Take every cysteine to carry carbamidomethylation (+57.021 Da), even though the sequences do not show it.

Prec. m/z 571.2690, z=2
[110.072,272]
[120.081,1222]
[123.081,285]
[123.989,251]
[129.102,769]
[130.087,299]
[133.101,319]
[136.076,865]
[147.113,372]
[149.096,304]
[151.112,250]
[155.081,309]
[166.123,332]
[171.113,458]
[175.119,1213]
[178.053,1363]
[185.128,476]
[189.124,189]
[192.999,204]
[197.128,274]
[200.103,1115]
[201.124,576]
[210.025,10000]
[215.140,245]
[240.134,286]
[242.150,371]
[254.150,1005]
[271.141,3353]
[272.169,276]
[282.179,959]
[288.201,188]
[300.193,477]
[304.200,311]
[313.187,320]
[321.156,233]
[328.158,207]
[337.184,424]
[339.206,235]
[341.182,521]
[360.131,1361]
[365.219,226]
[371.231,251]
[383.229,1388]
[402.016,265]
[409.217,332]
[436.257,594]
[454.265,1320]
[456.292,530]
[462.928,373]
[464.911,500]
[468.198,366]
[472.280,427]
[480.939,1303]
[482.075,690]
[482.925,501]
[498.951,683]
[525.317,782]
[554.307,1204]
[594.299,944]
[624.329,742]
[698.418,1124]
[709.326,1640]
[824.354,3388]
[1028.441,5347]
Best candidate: LGFDDNAAYR (prob. 99%)
PTMs: none
Theoretical neutral mass: 1140.5200 Da
Precursor error: +3.0 ppm
Bonds covered: 7 of 9
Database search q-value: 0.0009
Species: Chlamydomonas reinhardtii
Neutral mass: 1140.523 Da
Peaks accounted for: 120.081 immonium F; 136.076 immonium Y; 171.113 b2+; 175.119 y1+; 321.156 y2-NH3+; 409.217 y3+; 594.299 y5+; 709.326 y6+; 824.354 y7+; 1028.441 y9+

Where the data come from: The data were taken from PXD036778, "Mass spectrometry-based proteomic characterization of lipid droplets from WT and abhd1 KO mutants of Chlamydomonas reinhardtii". The biological source of the sample is Chlamydomonas reinhardtii. Lipid droplets were isolated from nitrogen-starved Chlamydomonas reinhardtii wild type and two abhd1 insertional knockout mutants. Label-free proteomics compares the LD protein composition between the mutants and wild type, with three replicates each. Lipid droplets isolated by sucrose gradient flotation from French-press lysed N-starved cells, detergent and salt washed, trypsin digested, nanoLC-MS/MS on Q Exactive HF, label-free. Sample conditions: material: isolated lipid droplets; treatment: nitrogen starvation; genotype: wild type. Protease used: trypsin. Measurements were performed with Q Exactive HF as the instrument.